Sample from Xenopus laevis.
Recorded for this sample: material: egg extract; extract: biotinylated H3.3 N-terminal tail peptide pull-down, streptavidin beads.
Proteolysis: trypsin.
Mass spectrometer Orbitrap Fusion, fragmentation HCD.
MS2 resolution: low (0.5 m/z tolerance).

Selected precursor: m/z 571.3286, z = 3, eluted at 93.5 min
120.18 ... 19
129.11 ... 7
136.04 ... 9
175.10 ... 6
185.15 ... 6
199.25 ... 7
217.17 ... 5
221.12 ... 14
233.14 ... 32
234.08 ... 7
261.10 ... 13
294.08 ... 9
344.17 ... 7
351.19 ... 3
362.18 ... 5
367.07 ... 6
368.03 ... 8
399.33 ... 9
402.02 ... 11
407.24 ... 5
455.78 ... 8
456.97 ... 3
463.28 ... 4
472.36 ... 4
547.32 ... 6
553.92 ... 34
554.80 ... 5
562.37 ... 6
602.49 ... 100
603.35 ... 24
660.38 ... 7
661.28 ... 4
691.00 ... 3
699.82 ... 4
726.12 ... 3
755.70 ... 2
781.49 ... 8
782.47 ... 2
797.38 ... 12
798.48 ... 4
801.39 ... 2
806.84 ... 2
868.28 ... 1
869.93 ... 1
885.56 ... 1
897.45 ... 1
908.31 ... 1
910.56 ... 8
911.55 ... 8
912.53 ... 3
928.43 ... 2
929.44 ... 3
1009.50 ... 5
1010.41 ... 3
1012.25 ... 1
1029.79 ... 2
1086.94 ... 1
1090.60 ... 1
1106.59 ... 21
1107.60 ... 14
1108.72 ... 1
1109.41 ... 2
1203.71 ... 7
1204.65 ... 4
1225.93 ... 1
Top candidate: FLTFPPVLHLQLMR
Conf.: 99%
Mods: none
Molecular formula: C83H130N20O17S
Monoisotopic mass: 1710.9644 Da
Precursor error: -0.2 ppm
Explained intensity: 64%
Bonds covered: 10 of 13
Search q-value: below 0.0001
Precursor neutral mass: 1710.964 Da
Explained peaks: 120.18 imm. F, 175.10 y1, 233.14 a2, 261.10 b2, 344.17 b3-H2O, 362.18 b3, 399.33 y6²⁺, 402.02 b7²⁺ or y10³⁺, 455.78 y7²⁺, 547.32 y4, 553.92 y9²⁺, 602.49 y10²⁺, 660.38 y5, 661.28 y5 M+1, 797.38 y6, 798.48 y6 M+1, 910.56 y7, 1009.50 y8, 1010.41 y8 M+1, 1106.59 y9, 1107.60 y9 M+1, 1203.71 y10, 1204.65 y10 M+1